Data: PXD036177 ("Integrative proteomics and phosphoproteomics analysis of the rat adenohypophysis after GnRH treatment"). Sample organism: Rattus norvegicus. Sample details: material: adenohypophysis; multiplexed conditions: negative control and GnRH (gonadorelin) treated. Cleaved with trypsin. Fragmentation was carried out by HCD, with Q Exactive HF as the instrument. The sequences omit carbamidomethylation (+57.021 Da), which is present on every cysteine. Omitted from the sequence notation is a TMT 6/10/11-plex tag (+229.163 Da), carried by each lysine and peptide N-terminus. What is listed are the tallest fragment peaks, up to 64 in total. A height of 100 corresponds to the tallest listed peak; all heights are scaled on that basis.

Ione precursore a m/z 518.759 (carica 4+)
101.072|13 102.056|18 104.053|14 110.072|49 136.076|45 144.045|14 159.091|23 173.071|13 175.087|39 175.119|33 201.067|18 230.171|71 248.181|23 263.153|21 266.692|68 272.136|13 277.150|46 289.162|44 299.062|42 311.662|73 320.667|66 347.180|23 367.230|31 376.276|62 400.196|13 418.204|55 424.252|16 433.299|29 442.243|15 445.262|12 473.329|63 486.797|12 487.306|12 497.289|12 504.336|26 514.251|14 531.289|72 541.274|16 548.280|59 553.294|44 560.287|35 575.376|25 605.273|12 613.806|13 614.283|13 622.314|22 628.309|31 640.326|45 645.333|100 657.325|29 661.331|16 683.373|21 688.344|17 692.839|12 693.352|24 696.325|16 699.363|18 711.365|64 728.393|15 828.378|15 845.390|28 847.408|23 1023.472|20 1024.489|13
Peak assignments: immonium Q (101.072), immonium M (104.053), cleaved tag (230.171), y1 (376.276), b2 (445.262), y2-17 (487.306), y2 (504.336), p-18(4+) (514.251), y8(2+) (548.280), b3 (560.287), y3 (575.376), y9(2+) (613.806), y10(2+) (657.325), b4 (688.344), y11(2+) (692.839)
Proposed peptide: NTDQASMPDNTAAQK with a sodium ion in place of a proton (+21.982 Da) (unlocalised), probability 0.90